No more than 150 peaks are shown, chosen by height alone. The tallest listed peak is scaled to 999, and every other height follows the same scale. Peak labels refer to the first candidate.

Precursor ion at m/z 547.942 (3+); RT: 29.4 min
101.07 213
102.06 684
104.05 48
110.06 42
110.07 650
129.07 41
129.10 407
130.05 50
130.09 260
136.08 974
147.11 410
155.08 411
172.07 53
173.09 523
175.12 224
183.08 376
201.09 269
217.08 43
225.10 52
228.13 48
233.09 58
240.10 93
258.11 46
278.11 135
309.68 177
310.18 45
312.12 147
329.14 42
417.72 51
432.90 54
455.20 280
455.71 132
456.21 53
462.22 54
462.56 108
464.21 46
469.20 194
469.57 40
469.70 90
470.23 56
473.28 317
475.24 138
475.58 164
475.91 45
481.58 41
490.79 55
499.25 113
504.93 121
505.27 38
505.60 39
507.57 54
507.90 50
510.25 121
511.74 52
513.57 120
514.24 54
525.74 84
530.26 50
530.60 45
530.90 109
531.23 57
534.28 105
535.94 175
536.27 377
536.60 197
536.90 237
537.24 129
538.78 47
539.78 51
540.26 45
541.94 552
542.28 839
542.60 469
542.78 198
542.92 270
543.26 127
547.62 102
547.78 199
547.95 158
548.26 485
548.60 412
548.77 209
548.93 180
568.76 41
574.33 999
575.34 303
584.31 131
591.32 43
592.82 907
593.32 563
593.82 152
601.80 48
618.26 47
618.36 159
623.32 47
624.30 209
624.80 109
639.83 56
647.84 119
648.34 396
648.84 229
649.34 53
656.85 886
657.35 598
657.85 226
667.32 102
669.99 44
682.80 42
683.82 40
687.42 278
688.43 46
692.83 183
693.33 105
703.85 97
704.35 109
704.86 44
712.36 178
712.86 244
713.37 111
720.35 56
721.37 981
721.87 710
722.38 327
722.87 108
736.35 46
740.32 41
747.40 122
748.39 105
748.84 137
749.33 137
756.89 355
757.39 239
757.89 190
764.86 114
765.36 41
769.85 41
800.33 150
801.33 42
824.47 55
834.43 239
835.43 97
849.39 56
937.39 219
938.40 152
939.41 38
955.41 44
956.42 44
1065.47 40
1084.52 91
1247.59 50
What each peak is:
175.12,y1+ +R
473.28,y4+ +AQV
574.33,y5+ +T
687.42,y6+ +L
824.47,y7+ +H
490.79,y8++ +R
592.82,y10++ +TC
656.85,y11++ +Q
721.37,y12++ +E
756.89,y13++ +A
504.93,y13+++
201.09,b2+ +EA
955.41,b8+
584.31,y10-NH3++
647.84,y11-H2O++
648.34,y11-NH3++
712.36,y12-H2O++
712.86,y12-NH3++
183.08,b2-H2O+
312.12,b3-H2O+
800.33,b7-H2O+
937.39,b8-H2O+
469.20,b8-H2O++
525.74,b9-H2O++
102.06,a1+
173.09,a2+
541.94,parent-H2O+++
228.13,QV internal
240.10,EQ-H2O internal
258.11,EQ internal
329.14,AEQ internal
101.07,imm Q
110.07,imm H
469.70,b8-H2O++ iso1
505.27,y13+++ iso1
505.60,y13+++ iso2
542.28,parent-H2O+++ iso1
575.34,y5+ iso1
593.32,y10++ iso1
593.82,y10++ iso2
648.84,y11-NH3++ iso1
649.34,y11-NH3++ iso2
657.35,y11++ iso1
657.85,y11++ iso2
713.37,y12-NH3++ iso1
721.87,y12++ iso1
722.38,y12++ iso2
757.39,y13++ iso1
757.89,y13++ iso2
801.33,b7-H2O+ iso1
938.40,b8-H2O+ iso1
939.41,b8-H2O+ iso2
956.42,b8+ iso1
Rank 1: EAEQTCRHLTAQVR, high, 99%
PTMs: none | Formula: C66H112N24O23S | Monoisotopic mass: 1640.8053 Da | Matched intensity: 55% | Backbone bonds with an ion: 10 of 13 | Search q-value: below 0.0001 | Protein: Nuclear mitotic apparatus protein 1 (Numa1, E9Q7G0) | Organism: Mus musculus | Precursor neutral mass: 1640.804 Da | Order not fixed by the main ion series: T5-C6, A11-V13

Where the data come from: The sample comes from Mus musculus. The peptides come from proteins digested with trypsin. Instrument: Q Exactive HF (fragmentation by HCD).